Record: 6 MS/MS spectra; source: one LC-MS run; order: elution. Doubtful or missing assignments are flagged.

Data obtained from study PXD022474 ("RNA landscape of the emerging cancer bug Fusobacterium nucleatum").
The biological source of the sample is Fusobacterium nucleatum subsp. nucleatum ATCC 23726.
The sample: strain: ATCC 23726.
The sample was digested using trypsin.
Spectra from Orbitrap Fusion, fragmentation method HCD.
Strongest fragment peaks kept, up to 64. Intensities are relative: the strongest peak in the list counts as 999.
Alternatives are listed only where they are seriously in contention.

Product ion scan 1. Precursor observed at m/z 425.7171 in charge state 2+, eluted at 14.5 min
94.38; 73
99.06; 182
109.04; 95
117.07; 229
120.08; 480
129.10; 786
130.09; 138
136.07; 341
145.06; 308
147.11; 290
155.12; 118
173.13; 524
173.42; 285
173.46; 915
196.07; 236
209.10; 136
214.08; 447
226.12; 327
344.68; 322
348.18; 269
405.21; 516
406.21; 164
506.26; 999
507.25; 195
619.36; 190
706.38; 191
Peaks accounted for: y1 +K at 147.11 | y3 +SN at 348.18 | y4 +G at 405.21 | y5 +T at 506.26 | y7 +SL at 706.38 | b2 +GS at 145.06 | y1-H2O at 129.10 | y1-NH3 at 130.09 | y7-H2O++ at 344.68 | b3-H2O at 214.08 | a2 at 117.07
Peptide: GSSLTGSNK, probability 99%
Monoisotopic mass: 849.4192 Da
Backbone bonds with an ion: 5 of 8
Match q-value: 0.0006
Observed mass: 849.420 Da

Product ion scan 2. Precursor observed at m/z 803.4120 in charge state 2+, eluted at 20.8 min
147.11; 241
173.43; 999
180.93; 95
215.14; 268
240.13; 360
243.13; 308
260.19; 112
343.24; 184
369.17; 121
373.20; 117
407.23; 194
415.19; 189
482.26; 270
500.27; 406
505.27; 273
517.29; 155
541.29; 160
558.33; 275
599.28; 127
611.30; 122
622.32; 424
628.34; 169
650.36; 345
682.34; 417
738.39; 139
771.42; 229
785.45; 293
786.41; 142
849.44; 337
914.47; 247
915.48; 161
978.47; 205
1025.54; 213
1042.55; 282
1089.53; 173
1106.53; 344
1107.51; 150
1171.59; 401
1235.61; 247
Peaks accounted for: y1 +K at 147.11 | y2 +L at 260.19 | y3 +M(ox) at 407.23 | y5 +SQ at 622.32 | y7 +NI at 849.44 | y9 +QE at 1106.53 | y10 +E at 1235.61 | y11++ +K at 682.34 | b2 +IE at 243.13 | b4 +KE at 500.27 | b5 +Q at 628.34 | y7-CH4SO at 785.45 | y9-CH4SO at 1042.55 | y9-NH3 at 1089.53 | y10-CH4SO at 1171.59 | b4-H2O at 482.26 | b5-NH3 at 611.30 | a2 at 215.14 | a3 at 343.24
Peptide: IEKEQENISQM(ox)LK, probability 99%
Monoisotopic mass: 1604.8080 Da
Backbone bonds with an ion: 9 of 12
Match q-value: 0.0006
Observed mass: 1604.809 Da

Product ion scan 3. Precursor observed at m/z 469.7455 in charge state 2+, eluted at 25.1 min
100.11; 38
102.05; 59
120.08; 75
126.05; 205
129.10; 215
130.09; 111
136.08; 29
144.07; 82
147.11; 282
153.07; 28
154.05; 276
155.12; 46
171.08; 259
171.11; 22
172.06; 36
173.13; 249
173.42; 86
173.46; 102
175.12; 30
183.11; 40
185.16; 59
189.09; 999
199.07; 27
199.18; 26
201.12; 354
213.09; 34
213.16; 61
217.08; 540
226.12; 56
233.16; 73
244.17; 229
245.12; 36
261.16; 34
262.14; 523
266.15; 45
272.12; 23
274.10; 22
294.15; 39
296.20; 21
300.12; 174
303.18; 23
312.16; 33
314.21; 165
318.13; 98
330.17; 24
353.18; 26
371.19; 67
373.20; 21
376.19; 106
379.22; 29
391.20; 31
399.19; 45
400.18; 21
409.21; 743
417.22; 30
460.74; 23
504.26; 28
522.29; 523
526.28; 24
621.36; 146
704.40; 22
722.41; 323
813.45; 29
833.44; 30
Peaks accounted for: y1 +K at 147.11 | y2 +D at 262.14 | y3 +F at 409.21 | y4 +I at 522.29 | y5 +V at 621.36 | y6 +T at 722.41 | b2 +SE at 217.08 | b3 +T at 318.13 | y1-H2O at 129.10 | y1-NH3 at 130.09 | y2-NH3 at 245.12 | y3-H2O at 391.20 | y6-H2O at 704.40 | y7-H2O at 833.44 | b2-H2O at 199.07 | b3-H2O at 300.12 | b4-H2O at 399.19 | a2 at 189.09 | parent-H2O++ at 460.74 | internal-TV-CO at 173.13 | internal-TV-H2O at 183.11 | internal-VI-CO at 185.16 | internal-TV at 201.12 | internal-VI at 213.16 | internal-IF-CO at 233.16 | internal-IF at 261.16 | internal-TVI-H2O at 296.20 | internal-TVI at 314.21 | internal-IFD at 376.19 | E immonium at 102.05 | F immonium at 120.08
Peptide: SETVIFDK, probability 99%
Monoisotopic mass: 937.4757 Da
Backbone bonds with an ion: 6 of 7
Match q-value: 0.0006
Observed mass: 937.476 Da

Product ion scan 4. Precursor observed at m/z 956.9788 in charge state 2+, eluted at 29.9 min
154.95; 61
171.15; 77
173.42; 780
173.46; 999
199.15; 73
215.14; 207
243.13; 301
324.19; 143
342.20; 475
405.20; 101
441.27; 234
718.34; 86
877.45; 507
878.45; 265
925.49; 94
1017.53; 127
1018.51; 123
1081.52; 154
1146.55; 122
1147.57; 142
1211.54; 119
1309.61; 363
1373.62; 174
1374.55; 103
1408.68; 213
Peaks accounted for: y9 at 877.45 | y11 +GM(ox) at 1081.52 | y13 +YE at 1373.62 | b2 +EI at 243.13 | b3 +V at 342.20 | b4 +V at 441.27 | y13-CH4SO at 1309.61 | y14-CH4SO at 1408.68 | b3-H2O at 324.19 | a2 at 215.14
Peptide: EIVVVYEGM(ox)PSYGGLAGR, probability 45% or ELVVVYEGM(ox)PSYGGLAGR, probability 45%
Observed mass: 1911.943 Da

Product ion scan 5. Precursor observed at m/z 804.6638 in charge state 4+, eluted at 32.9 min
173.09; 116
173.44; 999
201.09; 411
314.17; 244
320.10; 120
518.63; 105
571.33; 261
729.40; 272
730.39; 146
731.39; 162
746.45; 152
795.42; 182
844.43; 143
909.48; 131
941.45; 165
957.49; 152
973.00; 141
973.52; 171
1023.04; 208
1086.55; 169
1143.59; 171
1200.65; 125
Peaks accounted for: y5 at 571.33 | y7 +GT at 729.40 | y8 +D at 844.43 | y10 +EL at 1086.55 | y13++ +IM(ox)L at 730.39 | y17++ at 973.00 | y20++ +NQV at 1143.59 | b2 +EA at 201.09 | b3 +L at 314.17 | a2 at 173.09
Peptide: EALLGM(ox)DALNQVEIDKIM(ox)LELDGTPNKGR, probability 90%
Monoisotopic mass: 3214.6214 Da
Backbone bonds with an ion: 9 of 28
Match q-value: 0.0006
Observed mass: 3214.626 Da

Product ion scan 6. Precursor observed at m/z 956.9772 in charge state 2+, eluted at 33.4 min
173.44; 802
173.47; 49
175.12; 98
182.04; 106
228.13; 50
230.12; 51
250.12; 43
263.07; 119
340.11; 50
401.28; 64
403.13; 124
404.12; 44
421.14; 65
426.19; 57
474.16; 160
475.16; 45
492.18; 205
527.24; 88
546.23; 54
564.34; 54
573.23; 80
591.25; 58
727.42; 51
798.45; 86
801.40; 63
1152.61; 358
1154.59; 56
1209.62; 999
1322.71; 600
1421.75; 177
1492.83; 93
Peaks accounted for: y1 +R at 175.12 | y3 +II at 401.28 | y4 +Y at 564.34 | y5 +Y at 727.42 | y6 +A at 798.45 | y9 +PQE at 1152.61 | y10 +G at 1209.62 | y11 +L at 1322.71 | y12 +V at 1421.75 | y13 +A at 1492.83 | b2 +DM(ox) at 263.07 | b4 +TG at 421.14 | b5 +A at 492.18 | b6 +V at 591.25 | b4-H2O at 403.13 | b5-H2O at 474.16 | b6-CH4SO at 527.24 | b6-H2O at 573.23 | internal-GAV at 228.13
Peptide: DM(ox)TGAVLGPQEAYYIIR, probability 99%
Monoisotopic mass: 1911.9400 Da
Backbone bonds with an ion: 11 of 16
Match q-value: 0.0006
Observed mass: 1911.940 Da